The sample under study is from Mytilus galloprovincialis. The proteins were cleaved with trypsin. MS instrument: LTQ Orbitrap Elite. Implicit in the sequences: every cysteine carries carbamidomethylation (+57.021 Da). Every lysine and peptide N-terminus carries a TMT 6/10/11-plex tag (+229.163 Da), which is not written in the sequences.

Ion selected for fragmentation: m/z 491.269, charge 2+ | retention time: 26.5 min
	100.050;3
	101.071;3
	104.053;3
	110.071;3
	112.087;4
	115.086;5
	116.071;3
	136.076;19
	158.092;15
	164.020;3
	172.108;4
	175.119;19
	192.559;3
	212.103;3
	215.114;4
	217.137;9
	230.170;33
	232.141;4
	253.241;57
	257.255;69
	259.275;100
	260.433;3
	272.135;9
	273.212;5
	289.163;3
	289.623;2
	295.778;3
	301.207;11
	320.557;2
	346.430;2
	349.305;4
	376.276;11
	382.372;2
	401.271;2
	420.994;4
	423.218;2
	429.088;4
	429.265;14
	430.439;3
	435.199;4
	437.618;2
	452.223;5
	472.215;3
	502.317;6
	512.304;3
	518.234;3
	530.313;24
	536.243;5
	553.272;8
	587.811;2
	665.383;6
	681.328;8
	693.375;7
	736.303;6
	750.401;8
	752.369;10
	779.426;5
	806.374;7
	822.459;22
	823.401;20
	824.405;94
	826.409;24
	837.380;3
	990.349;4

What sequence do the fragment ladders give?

Charge 2+ and m/z 491.269 put the neutral mass of the precursor at 980.523 Da.

y series, read from the C-terminus, starting from water plus a proton (19.018):
y1 175.119: +156.101 = R
y2 232.141: +57.022 = G
y3 289.163: +57.022 = G
y4 452.223: +163.060 = Y
y5 553.272: +101.049 = T
y6 681.328: +128.056 = Q
Difference between MH+ and the last y ion: 300.20 = A with the terminal +229.16

Here is the b series, read from the N-terminus and starting from a proton (1.007):
b1 301.207: +300.200 = A with the terminal +229.16
b2 429.265: +128.058 = Q
b3 530.313: +101.048 = T
b4 693.375: +163.062 = Y
b5 750.401: +57.026 = G
The last b ion falls 213.12 short of MH+ minus water, which corresponds to a gap that could be G + R, or N + V

The assignment is AQTYGGR, and calculation gives its mass as 980.524 Da.

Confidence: 0.99
Peak labels: 101.071 is Q immonium, 112.087 is R-NH3 immonium, 136.076 is Y immonium, 158.092 is y1-NH3, 175.119 is y1, 215.114 is y2-NH3, 230.170 is cleaved tag, 232.141 is y2, 272.135 is y3-NH3, 273.212 is a1, 289.163 is y3, 301.207 is b1, 401.271 is a2, 429.265 is b2, 435.199 is y4-NH3, 452.223 is y4, 502.317 is a3, 512.304 is b3-H2O, 530.313 is b3, 536.243 is y5-NH3, 553.272 is y5, 665.383 is a4, 681.328 is y6, 693.375 is b4, 750.401 is b5